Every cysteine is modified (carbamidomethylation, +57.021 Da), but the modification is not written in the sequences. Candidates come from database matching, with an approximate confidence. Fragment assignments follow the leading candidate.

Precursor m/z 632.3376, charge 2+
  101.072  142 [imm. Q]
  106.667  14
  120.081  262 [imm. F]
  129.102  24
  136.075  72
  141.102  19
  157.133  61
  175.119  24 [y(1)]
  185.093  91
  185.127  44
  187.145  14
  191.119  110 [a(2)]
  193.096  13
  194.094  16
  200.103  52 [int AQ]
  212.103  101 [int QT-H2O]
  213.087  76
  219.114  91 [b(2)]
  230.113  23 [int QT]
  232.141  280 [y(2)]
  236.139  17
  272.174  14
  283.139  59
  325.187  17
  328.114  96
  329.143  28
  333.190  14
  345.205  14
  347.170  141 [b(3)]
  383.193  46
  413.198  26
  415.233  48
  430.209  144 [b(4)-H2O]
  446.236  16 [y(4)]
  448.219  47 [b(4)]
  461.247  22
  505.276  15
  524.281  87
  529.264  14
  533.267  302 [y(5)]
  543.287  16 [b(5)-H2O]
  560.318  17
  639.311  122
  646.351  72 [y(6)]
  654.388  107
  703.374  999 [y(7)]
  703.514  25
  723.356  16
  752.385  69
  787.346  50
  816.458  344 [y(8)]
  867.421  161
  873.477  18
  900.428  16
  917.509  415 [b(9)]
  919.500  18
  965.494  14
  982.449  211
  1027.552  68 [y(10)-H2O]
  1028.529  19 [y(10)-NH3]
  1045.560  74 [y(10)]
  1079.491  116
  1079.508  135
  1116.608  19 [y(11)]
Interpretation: FAQTIGISVDGR (prob. 0.99)
Mods: none
Calculated mass: 1262.6619 Da
Precursor mass error: -1.0 ppm
Explained intensity: 65%
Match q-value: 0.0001
Species: Verticillium dahliae
Observed mass: 1262.661 Da
Order not shown by the fragments: none

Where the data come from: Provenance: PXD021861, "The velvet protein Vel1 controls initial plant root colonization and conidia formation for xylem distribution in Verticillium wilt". Species sampled: Verticillium dahliae JR2. Digestion was done with trypsin. Note that the instrument was Q Exactive HF. Fragments with a clear isotope pattern were recalculated as singly charged ions.